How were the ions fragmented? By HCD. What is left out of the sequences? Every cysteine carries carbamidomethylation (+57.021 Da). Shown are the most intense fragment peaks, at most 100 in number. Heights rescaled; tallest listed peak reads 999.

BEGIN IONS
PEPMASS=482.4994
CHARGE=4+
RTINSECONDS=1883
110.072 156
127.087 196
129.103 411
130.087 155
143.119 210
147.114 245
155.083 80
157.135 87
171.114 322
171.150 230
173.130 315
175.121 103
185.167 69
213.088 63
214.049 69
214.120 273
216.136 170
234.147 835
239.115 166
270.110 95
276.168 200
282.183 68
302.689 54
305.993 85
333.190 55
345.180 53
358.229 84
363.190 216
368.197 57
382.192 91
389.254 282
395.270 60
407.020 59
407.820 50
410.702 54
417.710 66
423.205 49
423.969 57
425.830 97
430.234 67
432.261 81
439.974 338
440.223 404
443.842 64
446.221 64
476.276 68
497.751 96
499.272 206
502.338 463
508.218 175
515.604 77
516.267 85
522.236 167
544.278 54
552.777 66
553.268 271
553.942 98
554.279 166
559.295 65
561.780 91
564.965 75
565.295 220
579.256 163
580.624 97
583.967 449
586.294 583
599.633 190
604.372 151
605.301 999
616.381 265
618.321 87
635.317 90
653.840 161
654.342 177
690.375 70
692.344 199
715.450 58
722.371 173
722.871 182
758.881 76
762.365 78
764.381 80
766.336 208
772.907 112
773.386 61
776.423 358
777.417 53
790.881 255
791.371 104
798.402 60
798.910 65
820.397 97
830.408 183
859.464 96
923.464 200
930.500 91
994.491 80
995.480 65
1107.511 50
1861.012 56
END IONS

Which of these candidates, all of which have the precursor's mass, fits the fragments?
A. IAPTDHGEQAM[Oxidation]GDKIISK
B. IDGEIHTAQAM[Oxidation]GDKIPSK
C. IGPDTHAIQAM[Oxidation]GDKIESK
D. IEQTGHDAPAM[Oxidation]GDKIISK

C. In terms of matched b and y ions, the counts are 8 for A, 3 for B, 21 for C and 4 for D.

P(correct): 99%
Fragment matches:
mz,ion
110.07,immonium H
127.09,internal GP-28
129.10,y1-18
130.09,y1-17
143.12,a2
147.11,y1
155.08,internal GP
171.11,b2
213.09,internal PD
216.14,y2-18
234.15,y2
239.12,internal TH
270.11,internal GPD
302.69,y5(2+)
345.18,y3-18
363.19,y3
439.97,y16(4+)
440.22,y16(4+) iso1
476.28,y4
497.75,y9(2+)
515.60,y14(3+)
522.24,internal PDTHA
552.78,y10-18(2+)
553.27,y10-17(2+)
553.94,y15(3+)
554.28,y15(3+) iso1
561.78,y10(2+)
586.29,y16(3+)
604.37,y5
605.30,y17(3+)
618.32,y11(2+)
635.32,internal PDTHAI
653.84,y12(2+)
654.34,y12(2+) iso1
690.38,y13-64(2+)
692.34,b7
722.37,y13(2+)
722.87,y13(2+) iso1
764.38,y14-17(2+)
776.42,y7
830.41,y15(2+)
859.46,y8-64
923.46,y8
930.50,y9-64
994.49,y9